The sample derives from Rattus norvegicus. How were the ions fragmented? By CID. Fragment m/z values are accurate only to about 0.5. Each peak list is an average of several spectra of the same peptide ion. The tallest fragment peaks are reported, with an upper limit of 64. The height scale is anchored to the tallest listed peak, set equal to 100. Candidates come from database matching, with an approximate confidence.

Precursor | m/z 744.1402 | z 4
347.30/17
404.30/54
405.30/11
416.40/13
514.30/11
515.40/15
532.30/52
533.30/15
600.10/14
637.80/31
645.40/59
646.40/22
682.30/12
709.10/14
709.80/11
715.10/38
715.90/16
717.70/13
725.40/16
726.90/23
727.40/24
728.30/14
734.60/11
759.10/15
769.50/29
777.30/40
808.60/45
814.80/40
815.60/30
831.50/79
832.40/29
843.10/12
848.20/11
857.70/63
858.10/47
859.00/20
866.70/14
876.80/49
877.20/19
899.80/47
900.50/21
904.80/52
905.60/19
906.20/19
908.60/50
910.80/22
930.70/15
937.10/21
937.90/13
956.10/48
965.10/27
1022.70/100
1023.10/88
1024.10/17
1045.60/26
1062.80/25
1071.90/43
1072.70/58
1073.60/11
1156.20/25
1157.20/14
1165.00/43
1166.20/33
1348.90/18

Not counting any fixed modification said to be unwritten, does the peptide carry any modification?
None.

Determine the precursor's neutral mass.
2972.532 Da, calculated as (m/z − 1.00728) × 4.

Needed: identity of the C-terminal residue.
Residue: lysine (K).

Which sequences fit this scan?
MLLADQGQSWKEEVVTIDVWLQGSLK (very strong, 99%)

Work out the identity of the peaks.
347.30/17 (y3)
404.30/54 (y4)
405.30/11 (y4 M+1)
416.40/13 (y7(2+))
514.30/11 (y5-18)
515.40/15 (n/a)
532.30/52 (y5)
533.30/15 (y5 M+1)
600.10/14 (n/a)
637.80/31 (n/a)
645.40/59 (y6)
646.40/22 (y6 M+1)
682.30/12 (n/a)
709.10/14 (n/a)
709.80/11 (n/a)
715.10/38 (n/a)
715.90/16 (n/a)
717.70/13 (n/a)
725.40/16 (n/a)
726.90/23 (n/a)
727.40/24 (n/a)
728.30/14 (n/a)
734.60/11 (n/a)
759.10/15 (b13(2+))
769.50/29 (n/a)
777.30/40 (n/a)
808.60/45 (b14(2+))
814.80/40 (n/a)
815.60/30 (n/a)
831.50/79 (y7)
832.40/29 (y7 M+1)
843.10/12 (n/a)
848.20/11 (n/a)
857.70/63 (n/a)
858.10/47 (b15(2+))
859.00/20 (n/a)
866.70/14 (n/a)
876.80/49 (n/a)
877.20/19 (n/a)
899.80/47 (n/a)
900.50/21 (n/a)
904.80/52 (n/a)
905.60/19 (n/a)
906.20/19 (n/a)
908.60/50 (b16(2+))
910.80/22 (y24(3+))
930.70/15 (y8)
937.10/21 (n/a)
937.90/13 (n/a)
956.10/48 (b17-18(2+))
965.10/27 (b17(2+))
1022.70/100 (b18(2+))
1023.10/88 (n/a)
1024.10/17 (n/a)
1045.60/26 (y9)
1062.80/25 (n/a)
1071.90/43 (b19(2+))
1072.70/58 (n/a)
1073.60/11 (n/a)
1156.20/25 (b20-18(2+))
1157.20/14 (n/a)
1165.00/43 (b20(2+))
1166.20/33 (n/a)
1348.90/18 (b24-18(2+))

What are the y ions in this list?
y3, y4, y5, y6, y7, y8, y9 and y24.

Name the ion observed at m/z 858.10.
The ion b15(2+) gives the peak at m/z 858.10; it corresponds to the first 15 residues (MLLADQGQSWKEEVV), charge 2+.

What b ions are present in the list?
b13, b14, b15, b16, b17, b18, b19 and b20.